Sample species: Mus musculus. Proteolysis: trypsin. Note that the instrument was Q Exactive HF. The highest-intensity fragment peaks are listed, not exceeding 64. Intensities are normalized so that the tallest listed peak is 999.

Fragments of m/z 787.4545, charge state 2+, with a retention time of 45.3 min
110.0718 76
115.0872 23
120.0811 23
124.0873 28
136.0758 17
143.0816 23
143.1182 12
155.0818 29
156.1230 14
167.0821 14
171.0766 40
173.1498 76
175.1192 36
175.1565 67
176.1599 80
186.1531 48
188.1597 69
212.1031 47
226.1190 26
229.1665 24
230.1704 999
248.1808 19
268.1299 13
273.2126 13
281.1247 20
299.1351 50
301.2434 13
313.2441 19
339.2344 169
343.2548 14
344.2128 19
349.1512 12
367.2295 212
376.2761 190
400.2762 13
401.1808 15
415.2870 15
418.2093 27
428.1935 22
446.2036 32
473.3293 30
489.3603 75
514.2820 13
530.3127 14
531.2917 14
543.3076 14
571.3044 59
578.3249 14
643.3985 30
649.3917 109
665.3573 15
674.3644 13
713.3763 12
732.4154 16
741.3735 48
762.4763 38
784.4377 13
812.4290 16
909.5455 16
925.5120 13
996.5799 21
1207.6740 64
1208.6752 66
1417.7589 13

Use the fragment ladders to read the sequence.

Precursor neutral mass is 1572.894 Da (m/z 787.4545, charge state 2+).

y ladder from the C-terminus, baseline water + proton = 19.018:
y1 376.2761: +357.2583 = K(+229.16)
y2 489.3603: +113.0842 = L/I
y3 649.3917: +160.0314 = C(+57.02)
y4 762.4763: +113.0846 = L/I
y5 909.5455: +147.0692 = F
y6 996.5799: +87.0344 = S
y8 1207.6740: +211.0941 = a gap, perhaps N + P
Intact peptide (MH+) less the final y ion: 366.23 = H with the terminal +229.16

For the b series, read from the N-terminus and start from a proton (1.007):
b1 367.2295: +366.2222 = H with the terminal +229.16
b3 578.3249: +211.0954 = a gap, perhaps N + P
b4 665.3573: +87.0324 = S
b5 812.4290: +147.0717 = F
b6 925.5120: +113.0830 = L/I
Spacing between the final b ion and MH+ minus water: 630.38 = a gap, not read here

Together the steps give (tmt)-H<211.0954>SFLC(cam)LK(tmt), with each open stretch written as its mass. Any L could be I.

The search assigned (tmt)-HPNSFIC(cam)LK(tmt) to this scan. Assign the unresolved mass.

PN weighs 211.096, for the gap of 211.0954.
Whole peptide: calculated 1572.885 Da, measured 1572.894.

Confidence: 0.99
Labelled peaks: 110.0718 [Imm-H], 120.0811 [Imm-F], 230.1704 [tag ion], 281.1247 [int(PNS-H2O)], 299.1351 [int(PNS)], 339.2344 [a(1)], 349.1512 [int(NSF)], 367.2295 [b(1)], 376.2761 [y(1)], 446.2036 [int(PNSF)], 489.3603 [y(2)], 578.3249 [b(3)], 649.3917 [y(3)], 665.3573 [b(4)], 762.4763 [y(4)], 812.4290 [b(5)], 909.5455 [y(5)], 925.5120 [b(6)], 996.5799 [y(6)], 1207.6740 [y(8)], 1208.6752 [y(8) iso1]